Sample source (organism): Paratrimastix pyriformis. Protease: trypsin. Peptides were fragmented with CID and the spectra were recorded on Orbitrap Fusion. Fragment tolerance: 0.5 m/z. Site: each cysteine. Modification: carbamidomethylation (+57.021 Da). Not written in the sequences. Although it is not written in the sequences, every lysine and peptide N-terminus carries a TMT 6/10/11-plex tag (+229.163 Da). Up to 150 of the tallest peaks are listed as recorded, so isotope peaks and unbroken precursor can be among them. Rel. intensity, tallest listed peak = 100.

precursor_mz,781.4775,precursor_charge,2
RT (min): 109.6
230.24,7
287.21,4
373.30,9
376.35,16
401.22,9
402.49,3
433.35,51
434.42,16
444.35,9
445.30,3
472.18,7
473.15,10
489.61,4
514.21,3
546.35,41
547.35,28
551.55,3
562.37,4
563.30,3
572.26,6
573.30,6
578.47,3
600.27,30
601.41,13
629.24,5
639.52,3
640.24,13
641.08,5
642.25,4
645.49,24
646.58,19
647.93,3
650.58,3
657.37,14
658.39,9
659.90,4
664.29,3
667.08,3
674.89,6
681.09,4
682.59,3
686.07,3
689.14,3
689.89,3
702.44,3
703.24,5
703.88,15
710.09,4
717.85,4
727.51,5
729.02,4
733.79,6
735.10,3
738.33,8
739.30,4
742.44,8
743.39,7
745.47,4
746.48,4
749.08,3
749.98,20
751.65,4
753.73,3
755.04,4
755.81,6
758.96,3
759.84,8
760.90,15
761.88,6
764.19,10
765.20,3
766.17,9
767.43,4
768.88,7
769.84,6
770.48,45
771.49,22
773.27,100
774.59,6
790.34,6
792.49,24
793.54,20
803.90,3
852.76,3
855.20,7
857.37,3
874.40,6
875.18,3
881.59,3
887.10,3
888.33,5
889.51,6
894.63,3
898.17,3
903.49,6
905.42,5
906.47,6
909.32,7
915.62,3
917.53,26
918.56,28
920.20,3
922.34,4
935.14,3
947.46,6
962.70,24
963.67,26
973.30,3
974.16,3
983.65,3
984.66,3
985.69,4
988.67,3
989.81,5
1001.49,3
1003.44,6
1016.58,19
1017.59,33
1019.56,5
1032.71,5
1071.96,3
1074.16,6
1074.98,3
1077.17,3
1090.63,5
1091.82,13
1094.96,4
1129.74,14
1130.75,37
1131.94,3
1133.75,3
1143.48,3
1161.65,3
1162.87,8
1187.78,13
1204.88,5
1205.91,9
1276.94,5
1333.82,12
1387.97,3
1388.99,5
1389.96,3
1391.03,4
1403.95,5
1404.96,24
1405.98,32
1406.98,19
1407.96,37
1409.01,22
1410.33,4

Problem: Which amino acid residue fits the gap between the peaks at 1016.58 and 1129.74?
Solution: With a residue mass of 113.08, leucine or isoleucine (L/I) matches the gap of 113.16.

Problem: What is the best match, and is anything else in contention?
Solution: GNAQGLFVLGK 0.99

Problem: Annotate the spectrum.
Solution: y2 (433.35), b6 (770.48), y3 (546.35), b4 (600.27), b7 (917.53), y5 (792.49), y4 (645.49), y7 (962.70), b6 iso1 (771.49), b8 (1016.58), y1 (376.35), y2 iso1 (434.42), b9 (1129.74), b5 (657.37), b4 iso1 (601.41), a2 (373.30), b2 (401.22), a3 (444.35), a6 (742.44), y8 (1090.63), b1 (287.21)

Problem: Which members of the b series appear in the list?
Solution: b1, b2, b4, b5, b6, b7, b8 and b9.

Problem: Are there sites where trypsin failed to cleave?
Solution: No missed cleavages.

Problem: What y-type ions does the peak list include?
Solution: y1, y2, y3, y4, y5, y7 and y8.